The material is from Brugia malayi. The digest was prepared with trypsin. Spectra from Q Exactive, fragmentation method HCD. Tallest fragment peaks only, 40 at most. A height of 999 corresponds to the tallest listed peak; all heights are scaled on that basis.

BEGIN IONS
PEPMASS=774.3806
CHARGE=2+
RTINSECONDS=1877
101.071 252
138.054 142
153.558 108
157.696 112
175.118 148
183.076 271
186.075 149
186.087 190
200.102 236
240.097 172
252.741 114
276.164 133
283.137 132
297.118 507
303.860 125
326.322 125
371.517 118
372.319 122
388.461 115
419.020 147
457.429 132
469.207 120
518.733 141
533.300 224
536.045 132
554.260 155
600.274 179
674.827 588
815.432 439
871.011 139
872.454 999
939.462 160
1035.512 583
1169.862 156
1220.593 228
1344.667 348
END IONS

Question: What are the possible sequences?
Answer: AQQGQYGPGQTGVTR
Conf.: firm, 99%

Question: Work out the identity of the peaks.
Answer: immonium Q = 101.07; y1 = 175.12; b2-NH3 = 183.08; int. QG = 186.09; b2 = 200.10; y2 = 276.16; int. PGQ = 283.14; y5 = 533.30; y13++ = 674.83; y8 = 815.43; y9 = 872.45; y10 = 1035.51; y12 = 1220.59